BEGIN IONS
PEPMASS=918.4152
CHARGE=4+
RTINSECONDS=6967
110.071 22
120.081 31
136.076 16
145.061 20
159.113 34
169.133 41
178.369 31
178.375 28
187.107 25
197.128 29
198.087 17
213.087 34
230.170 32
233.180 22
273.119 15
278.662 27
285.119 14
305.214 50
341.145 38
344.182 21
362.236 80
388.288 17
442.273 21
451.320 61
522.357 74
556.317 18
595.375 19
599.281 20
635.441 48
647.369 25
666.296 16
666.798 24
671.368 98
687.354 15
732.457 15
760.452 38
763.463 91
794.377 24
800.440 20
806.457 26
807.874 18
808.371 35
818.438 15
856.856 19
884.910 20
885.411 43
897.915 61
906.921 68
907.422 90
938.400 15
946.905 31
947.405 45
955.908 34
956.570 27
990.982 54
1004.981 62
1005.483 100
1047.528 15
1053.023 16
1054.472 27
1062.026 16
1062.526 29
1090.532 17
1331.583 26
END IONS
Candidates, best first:
  (tmtpro)-HNMIGDDEDAYS(ph)DSEGNEVM(ox)TPDILAK(tmtpro): 30%
  (tmtpro)-HNMIGDDEDAYSDSEGNEVM(ox)T(ph)PDILAK(tmtpro): 30%
  (tmtpro)-HNMIGDDEDAYSDS(ph)EGNEVM(ox)TPDILAK(tmtpro): 25%
  (tmtpro)-HNMIGDDEDAY(ph)SDSEGNEVM(ox)TPDILAK(tmtpro): 5%
Positional isomers that this scan does not fully resolve.
Observed mass: 3669.632 Da
Ion assignments (top candidate):
mz,ion
451.320,y1
522.357,y2
635.441,y3
442.273,b1
556.317,b2
278.662,b2(2+)
687.354,b3
344.182,b3(2+)
800.440,b4
1331.583,b9
666.296,b9(2+)
110.071,immonium H
136.076,immonium Y
305.214,intact tag
666.798,b9(2+) M+1

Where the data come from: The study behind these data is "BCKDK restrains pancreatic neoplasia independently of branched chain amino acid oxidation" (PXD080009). Organism(s): Mus musculus. Pancreas ground under liquid nitrogen, lysed with SDC, S-trap tryptic digestion, TMTpro 16-plex labelling, Fe-NTA phosphopeptide enrichment, nanoLC Orbitrap Fusion Lumos with FAIMS, DDA hrMS2. Sample conditions: material: pancreas tissue; extract: phosphopeptide enrichment (Fe-NTA). Proteolytic enzyme: trypsin. The mass spectrometer used was Orbitrap Fusion Lumos, with HCD as the fragmentation method.